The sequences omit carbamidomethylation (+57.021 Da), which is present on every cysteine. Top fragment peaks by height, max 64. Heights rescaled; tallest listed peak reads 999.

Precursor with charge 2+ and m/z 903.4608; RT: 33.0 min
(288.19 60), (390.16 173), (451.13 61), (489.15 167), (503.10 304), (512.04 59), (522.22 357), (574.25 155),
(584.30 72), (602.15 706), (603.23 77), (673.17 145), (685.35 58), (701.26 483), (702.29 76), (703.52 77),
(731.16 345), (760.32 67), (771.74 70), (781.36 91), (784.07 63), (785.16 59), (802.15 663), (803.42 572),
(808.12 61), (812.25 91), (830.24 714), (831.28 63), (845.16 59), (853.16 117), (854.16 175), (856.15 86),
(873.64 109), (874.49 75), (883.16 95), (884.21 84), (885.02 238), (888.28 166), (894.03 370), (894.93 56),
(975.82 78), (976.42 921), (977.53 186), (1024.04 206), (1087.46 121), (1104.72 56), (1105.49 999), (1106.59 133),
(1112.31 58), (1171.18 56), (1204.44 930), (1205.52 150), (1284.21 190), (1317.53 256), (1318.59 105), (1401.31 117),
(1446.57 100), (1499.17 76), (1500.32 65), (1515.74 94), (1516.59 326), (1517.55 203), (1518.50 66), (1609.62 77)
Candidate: VPYEIVEAPNGDAYIR
Match probability: 0.99
Also possible: none in contention
Calculated monoisotopic mass: 1804.8996 Da
Matched intensity: 61%
Cleavages seen: 11 of 15
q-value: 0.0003
Protein: Chaperone protein DnaK (dnaK, B2UKV6)
Observed mass: 1804.907 Da
Order taken from the database: A8-N10, G11-D12, I15-R16
Fragment assignments: y2 +IR = 288.19, y3 +Y = 451.13, y4 +A = 522.22, y9 = 976.42, y10 +E = 1105.49, y11 +V = 1204.44, y12 +I = 1317.53, y13 +E = 1446.57, y14 +Y = 1609.62, y15^2+ +P = 854.16, b4 = 489.15, b5 +I = 602.15, b6 +V = 701.26, b7 +E = 830.24, b10 +APN = 1112.31, y8-NH3 = 888.28, y10-H2O = 1087.46, b5-H2O = 584.30, b7-H2O = 812.25, a5 = 574.25, a6 = 673.17, p-H2O^2+ = 894.03, b5 isotope = 603.23, b6 isotope = 702.29, b7 isotope = 831.28, y9 isotope = 977.53, y10 isotope = 1106.59, y11 isotope = 1205.52, y12 isotope = 1318.59

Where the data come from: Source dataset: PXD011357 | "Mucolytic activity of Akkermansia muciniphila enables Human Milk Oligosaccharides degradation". The sample was obtained from Akkermansia muciniphila ATCC BAA-835. Conditions of this sample: strain: Muc T (ATCC BAA-835); material: cells; genotype: wild type; medium: basal medium with 0.5% purified mucin; time: 15 h. The proteins were cleaved with trypsin. The peptide ions were fragmented by CID; the mass spectrometer was LTQ Orbitrap. Expect fragment mass errors of up to 0.5 m/z.